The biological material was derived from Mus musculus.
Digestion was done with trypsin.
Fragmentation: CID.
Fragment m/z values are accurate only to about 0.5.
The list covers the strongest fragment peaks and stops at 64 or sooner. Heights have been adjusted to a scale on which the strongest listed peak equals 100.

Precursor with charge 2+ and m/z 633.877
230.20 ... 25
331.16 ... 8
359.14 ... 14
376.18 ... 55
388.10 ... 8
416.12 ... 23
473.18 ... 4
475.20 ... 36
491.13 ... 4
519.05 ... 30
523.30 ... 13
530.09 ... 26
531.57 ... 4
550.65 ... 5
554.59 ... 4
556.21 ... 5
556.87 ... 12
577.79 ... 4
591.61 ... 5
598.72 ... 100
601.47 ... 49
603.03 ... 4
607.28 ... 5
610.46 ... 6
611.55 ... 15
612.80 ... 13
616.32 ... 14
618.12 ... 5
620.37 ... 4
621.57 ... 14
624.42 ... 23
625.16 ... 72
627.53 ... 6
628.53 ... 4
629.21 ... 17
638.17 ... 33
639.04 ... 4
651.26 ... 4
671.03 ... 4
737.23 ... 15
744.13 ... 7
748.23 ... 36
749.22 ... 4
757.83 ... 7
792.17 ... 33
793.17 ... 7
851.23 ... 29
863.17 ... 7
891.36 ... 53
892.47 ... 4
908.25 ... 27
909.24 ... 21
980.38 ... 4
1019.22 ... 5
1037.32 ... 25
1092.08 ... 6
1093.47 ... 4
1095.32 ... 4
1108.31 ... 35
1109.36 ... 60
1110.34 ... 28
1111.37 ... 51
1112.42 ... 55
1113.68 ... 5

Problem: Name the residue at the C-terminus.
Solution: Lysine (K).

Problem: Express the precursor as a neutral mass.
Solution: 1265.739 Da = 2 × (m/z − 1.00728).

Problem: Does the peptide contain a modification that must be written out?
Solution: Yes, it bears a TMT 6/10/11-plex tag on the N-terminus and a TMT 6/10/11-plex tag on K7.

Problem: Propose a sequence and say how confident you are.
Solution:
  [+229.1629]-GENVYVK[+229.1629]	firm

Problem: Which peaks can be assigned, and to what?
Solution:
  359.14 y1-NH3
  376.18 y1
  388.10 a2
  416.12 b2
  475.20 y2
  530.09 b3
  625.16 prec-H2O++
  629.21 b4
  638.17 y3
  639.04 y3 iso1
  737.23 y4
  792.17 b5
  793.17 b5 iso1
  891.36 b6
  892.47 b6 iso1
  980.38 y6